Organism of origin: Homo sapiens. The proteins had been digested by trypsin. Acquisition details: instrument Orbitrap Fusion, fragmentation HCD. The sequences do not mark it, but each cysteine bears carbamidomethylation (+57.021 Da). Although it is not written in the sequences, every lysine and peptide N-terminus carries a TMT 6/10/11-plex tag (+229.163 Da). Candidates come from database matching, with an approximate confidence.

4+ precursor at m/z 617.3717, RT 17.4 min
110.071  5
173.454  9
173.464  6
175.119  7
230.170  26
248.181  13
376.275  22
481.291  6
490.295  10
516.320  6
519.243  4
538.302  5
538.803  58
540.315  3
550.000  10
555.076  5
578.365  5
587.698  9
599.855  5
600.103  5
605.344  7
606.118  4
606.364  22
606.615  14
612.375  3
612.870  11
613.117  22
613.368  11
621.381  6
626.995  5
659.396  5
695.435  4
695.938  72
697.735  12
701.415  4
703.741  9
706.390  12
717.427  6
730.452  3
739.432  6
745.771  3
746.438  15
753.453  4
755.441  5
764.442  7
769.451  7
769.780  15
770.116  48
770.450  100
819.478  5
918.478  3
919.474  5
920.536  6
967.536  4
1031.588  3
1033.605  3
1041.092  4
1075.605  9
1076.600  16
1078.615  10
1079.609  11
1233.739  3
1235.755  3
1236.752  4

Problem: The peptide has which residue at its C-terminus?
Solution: K, that is, lysine.

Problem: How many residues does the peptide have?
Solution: Length: 14 residues.

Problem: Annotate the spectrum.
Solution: 376.275: y1 +K, 605.344: y3 +ND, 706.390: y4 +T, 819.478: y5 +I, 920.536: y6 +T, 1033.605: y7 +I, 695.938: y8^2 +K, 753.453: y9^2 +N(deam), 481.291: b5^2, 1076.600: b6 +N(deam), 538.803: b6^2, 717.427: b7^2 +K, 516.320: b8^3 +I, 550.000: b9^3 +T, 587.698: b10^3 +I, 621.381: b11^3 +T, 659.396: b12^3 +N, 697.735: b13^3 +D, 612.870: precursor-H2O^4, 613.117: precursor-NH3^4, 1233.739: precursor^2, 230.170: intact tag, 613.368: precursor-NH3^4+i

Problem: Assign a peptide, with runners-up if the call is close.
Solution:
1) STGKEN(deam)KITITNDK 99%

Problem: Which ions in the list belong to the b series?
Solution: b5, b6, b7, b8, b9, b10, b11, b12 and b13.